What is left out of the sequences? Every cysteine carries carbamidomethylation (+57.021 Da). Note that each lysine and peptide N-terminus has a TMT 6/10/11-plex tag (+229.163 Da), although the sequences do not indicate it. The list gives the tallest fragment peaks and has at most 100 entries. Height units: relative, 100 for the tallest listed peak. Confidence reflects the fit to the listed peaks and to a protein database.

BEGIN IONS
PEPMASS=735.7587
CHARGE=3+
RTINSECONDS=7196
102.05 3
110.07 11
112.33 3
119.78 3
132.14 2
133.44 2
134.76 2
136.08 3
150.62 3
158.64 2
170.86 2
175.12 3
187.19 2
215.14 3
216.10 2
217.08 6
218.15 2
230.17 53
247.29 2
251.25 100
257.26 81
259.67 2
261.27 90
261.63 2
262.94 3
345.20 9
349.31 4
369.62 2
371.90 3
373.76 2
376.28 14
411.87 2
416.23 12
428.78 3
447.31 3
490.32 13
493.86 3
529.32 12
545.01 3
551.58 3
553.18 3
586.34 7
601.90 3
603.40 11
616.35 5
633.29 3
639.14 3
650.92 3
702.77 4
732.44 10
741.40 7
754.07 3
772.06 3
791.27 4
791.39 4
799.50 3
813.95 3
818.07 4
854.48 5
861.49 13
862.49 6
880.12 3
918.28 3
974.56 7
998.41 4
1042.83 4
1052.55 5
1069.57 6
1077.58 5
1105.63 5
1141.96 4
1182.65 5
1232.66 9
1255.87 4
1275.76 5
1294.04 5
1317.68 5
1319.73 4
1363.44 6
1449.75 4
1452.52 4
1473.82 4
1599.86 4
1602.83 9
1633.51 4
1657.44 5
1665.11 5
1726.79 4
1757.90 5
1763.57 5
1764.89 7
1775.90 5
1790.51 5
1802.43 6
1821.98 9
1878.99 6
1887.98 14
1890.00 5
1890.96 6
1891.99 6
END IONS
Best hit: DAISKEEIEEINK
Confidence in the match: 99%
Not ruled out: none
Modified residues: only the fixed ones
Calculated monoisotopic mass: 2204.2509 Da
Precursor error: +1.5 ppm
Bonds covered: 11 of 12
Source protein: RuvB-like helicase (MGAL_10B093938, A0A8B6CPS6)
Residues: 423-435
Measured neutral mass: 2204.254 Da
Peaks accounted for: 376.28: y1, 490.32: y2, 603.40: y3, 732.44: y4, 861.49: y5, 974.56: y6, 1232.66: y8, 345.20: b1, 416.23: b2, 529.32: b3, 616.35: b4, 1473.82: b9, 102.05: immonium E, 230.17: intact tag

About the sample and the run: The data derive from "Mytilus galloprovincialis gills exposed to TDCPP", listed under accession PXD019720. Sample origin: Mytilus galloprovincialis. Peptides were generated by digestion with trypsin. For these measurements the instrument was LTQ Orbitrap Elite.